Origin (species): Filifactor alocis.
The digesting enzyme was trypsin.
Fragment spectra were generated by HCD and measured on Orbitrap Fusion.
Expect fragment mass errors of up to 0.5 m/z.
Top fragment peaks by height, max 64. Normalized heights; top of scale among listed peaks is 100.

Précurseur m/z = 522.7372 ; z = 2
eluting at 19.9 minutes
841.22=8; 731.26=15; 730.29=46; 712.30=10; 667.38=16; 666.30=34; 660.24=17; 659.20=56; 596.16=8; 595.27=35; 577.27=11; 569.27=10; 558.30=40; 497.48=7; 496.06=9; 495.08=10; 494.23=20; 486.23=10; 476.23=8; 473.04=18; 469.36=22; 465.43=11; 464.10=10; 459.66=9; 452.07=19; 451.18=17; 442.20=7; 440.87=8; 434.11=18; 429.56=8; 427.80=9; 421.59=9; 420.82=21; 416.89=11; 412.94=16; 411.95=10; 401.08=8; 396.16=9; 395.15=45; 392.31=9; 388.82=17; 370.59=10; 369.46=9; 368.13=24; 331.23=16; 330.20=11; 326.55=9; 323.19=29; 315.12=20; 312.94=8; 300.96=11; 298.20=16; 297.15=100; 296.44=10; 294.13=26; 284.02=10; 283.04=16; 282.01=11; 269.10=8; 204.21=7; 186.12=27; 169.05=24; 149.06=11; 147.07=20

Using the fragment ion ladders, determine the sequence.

The precursor ion (m/z 522.7372, charge 2+) has a neutral mass of 1043.460 Da.

y ions, from the C-terminus, starting at water plus a proton (19.018):
y1 147.07: +128.05 = K/Q
y2 294.13: +147.06 = a gap consistent with F, or M(+15.99)
y3 395.15: +101.02 = T
y4 558.30: +163.15 = Y
y5 659.20: +100.90 = T
y6 730.29: +71.09 = A
End of the y ladder to MH+: 314.18 = a gap consistent with K/Q + W

So far the sequence reads [gap 314.18]ATYT[gap 147.06](K/Q), with masses in place of the unread parts.

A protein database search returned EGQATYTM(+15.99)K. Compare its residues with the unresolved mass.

EGQ accounts for the 314.18 gap (calc. 314.123).
M(+15.99) accounts for the 147.06 gap (calc. 147.035).
Its calculated mass is 1043.459 Da, and the precursor gives 1043.460.

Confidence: 99%
Peak annotations: 147.07 -> y1 | 169.05 -> b2-H2O | 294.13 -> y2 | 297.15 -> b3-H2O | 315.12 -> b3 | 330.20 -> y5(2+) | 368.13 -> b4-H2O | 395.15 -> y3 | 396.16 -> y3 M+1 | 558.30 -> y4 | 659.20 -> y5 | 660.24 -> y5 M+1 | 712.30 -> y6-H2O | 730.29 -> y6 | 731.26 -> y6 M+1 | 841.22 -> y7-NH3